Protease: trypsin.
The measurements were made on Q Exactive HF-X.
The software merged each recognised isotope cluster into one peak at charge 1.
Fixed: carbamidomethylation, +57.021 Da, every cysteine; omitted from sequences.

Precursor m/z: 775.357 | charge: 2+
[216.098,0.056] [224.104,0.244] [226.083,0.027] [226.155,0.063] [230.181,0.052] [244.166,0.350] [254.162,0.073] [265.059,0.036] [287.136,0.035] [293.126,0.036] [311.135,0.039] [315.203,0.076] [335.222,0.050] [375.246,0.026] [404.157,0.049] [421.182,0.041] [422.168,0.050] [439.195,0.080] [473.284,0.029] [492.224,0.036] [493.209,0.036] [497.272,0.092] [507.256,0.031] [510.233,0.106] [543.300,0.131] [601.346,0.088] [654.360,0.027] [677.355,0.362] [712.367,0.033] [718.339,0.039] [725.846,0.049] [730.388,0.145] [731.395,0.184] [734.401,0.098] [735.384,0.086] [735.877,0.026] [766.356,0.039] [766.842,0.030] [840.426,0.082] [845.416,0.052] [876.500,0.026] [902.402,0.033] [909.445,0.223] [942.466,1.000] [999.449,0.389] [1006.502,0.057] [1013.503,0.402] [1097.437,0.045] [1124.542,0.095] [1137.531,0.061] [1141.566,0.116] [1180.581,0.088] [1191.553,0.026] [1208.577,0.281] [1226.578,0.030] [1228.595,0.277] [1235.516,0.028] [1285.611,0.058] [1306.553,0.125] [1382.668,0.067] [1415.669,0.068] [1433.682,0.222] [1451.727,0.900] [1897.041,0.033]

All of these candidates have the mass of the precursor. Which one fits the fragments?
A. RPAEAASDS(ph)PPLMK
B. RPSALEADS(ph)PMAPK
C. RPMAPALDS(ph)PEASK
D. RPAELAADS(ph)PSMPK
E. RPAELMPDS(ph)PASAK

B: RPSALEADS(ph)PMAPK.

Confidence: 99%
Fragment matches: 244.166 is y(2), 315.203 is y(3), 543.300 is y(5), 254.162 is b(2), 654.360 is b(6), 840.426 is b(8), 1235.516 is b(11), 1306.553 is b(12), 226.155 is y(2)-H2O, 404.157 is y(7)-H2O++, 909.445 is b(9)-H3PO4, 1006.502 is b(10)-H3PO4, 1137.531 is b(11)-H3PO4, 1208.577 is b(12)-H3PO4, 766.356 is p-H2O++, 766.842 is p-NH3++